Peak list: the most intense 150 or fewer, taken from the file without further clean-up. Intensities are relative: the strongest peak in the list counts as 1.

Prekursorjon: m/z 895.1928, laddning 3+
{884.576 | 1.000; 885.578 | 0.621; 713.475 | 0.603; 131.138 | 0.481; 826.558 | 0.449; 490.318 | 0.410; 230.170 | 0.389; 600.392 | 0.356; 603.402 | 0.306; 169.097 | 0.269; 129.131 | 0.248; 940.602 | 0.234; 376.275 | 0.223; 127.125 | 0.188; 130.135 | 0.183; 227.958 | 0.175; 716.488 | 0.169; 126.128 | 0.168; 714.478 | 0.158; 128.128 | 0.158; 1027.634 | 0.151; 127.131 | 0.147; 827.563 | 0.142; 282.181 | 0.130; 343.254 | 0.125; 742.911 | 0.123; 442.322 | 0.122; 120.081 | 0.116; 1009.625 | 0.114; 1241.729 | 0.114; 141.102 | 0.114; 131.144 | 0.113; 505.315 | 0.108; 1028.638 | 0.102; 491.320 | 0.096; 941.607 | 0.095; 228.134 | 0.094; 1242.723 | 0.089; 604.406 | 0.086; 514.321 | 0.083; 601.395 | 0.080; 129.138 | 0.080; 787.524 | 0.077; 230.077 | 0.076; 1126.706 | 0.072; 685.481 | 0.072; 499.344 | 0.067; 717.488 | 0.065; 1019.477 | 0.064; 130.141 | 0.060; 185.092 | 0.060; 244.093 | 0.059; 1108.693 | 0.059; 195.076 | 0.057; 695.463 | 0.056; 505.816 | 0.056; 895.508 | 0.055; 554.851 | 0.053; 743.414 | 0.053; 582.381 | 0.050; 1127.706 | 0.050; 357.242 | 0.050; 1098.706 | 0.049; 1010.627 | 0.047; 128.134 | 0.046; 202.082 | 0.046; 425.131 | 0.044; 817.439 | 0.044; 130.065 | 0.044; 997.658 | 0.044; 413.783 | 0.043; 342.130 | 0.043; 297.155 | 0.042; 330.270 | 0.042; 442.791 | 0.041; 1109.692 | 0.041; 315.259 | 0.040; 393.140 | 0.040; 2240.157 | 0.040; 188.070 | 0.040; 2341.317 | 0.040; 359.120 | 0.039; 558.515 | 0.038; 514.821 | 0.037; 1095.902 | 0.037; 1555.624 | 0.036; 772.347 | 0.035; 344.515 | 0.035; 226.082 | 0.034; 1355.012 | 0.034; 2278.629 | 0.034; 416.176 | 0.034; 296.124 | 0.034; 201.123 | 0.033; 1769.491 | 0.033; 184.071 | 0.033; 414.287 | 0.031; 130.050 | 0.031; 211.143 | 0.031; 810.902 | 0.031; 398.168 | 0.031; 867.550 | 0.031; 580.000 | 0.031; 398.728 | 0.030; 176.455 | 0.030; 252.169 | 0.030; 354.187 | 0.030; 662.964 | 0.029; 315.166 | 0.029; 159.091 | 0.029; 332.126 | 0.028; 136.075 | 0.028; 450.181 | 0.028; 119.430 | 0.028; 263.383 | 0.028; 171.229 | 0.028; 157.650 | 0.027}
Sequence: [+229.1629]-IVGTILNSVDNETTIPAIINK[+229.1629] (confidence 99%)
Precursor mass error: -0.3 ppm | Backbone bonds with an ion: 18 of 20 | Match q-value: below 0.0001
Peak labels: 884.576 [y6]; 885.578 [y6 isotope]; 713.475 [b5]; 131.138 [reporter ion]; 826.558 [b6]; 490.318 [y2]; 230.170 [tag ion]; 600.392 [b4]; 603.402 [y3]; 169.097 [internal PA]; 129.131 [reporter ion]; 940.602 [b7]; 376.275 [y1]; 127.125 [reporter ion]; 130.135 [reporter ion]; 716.488 [y4]; 126.128 [reporter ion]; 714.478 [b5 isotope]; 128.128 [reporter ion]; 1027.634 [b8]; 127.131 [reporter ion]; 827.563 [b6 isotope]; 282.181 [internal IPA]; 343.254 [b1]; 442.322 [b2]; 1009.625 [b8-H2O]; 1241.729 [b10]; 141.102 [internal PA-CO]; 131.144 [reporter ion]; 1028.638 [b8 isotope]; 491.320 [y2 isotope]; 941.607 [b7 isotope]; 228.134 [internal LN]; 1242.723 [b10 isotope]; 604.406 [y3 isotope]; 601.395 [b4 isotope]; 129.138 [reporter ion]; 787.524 [y5]; 230.077 [internal DN]; 1126.706 [b9]; 685.481 [a5]; 499.344 [b3]; 717.488 [y4 isotope]; 130.141 [reporter ion]; 244.093 [internal NE]; 1108.693 [b9-H2O]; 695.463 [b5-H2O]; 582.381 [b4-H2O]; 1127.706 [b9 isotope]; 1098.706 [y8]; 1010.627 [b8-H2O isotope]; 128.134 [reporter ion]; 202.082 [internal NS]; 997.658 [y7]; 297.155 [internal LNS-H2O]; 442.791 [y6 2+]; 1109.692 [b9-H2O isotope]; 315.259 [a1]; 2341.317 [y20]; 359.120 [internal DNE]; 226.082 [internal NE-H2O]; 416.176 [internal NSVD]; 184.071 [internal NS-H2O]; 211.143 [internal IP]; 867.550 [y6-NH3]; 315.166 [internal LNS]

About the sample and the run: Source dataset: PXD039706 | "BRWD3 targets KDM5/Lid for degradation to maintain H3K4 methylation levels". Origin (species): Drosophila melanogaster. Recorded for this sample: material: embryos; time: 18-24 h after egg laying; extract: anti-HA immunoprecipitation; mixed conditions: BRWD3-HA IP and Oregon-R control IP, 3 replicates each. Proteins were subjected to digestion with trypsin. Setup: Orbitrap Fusion, HCD.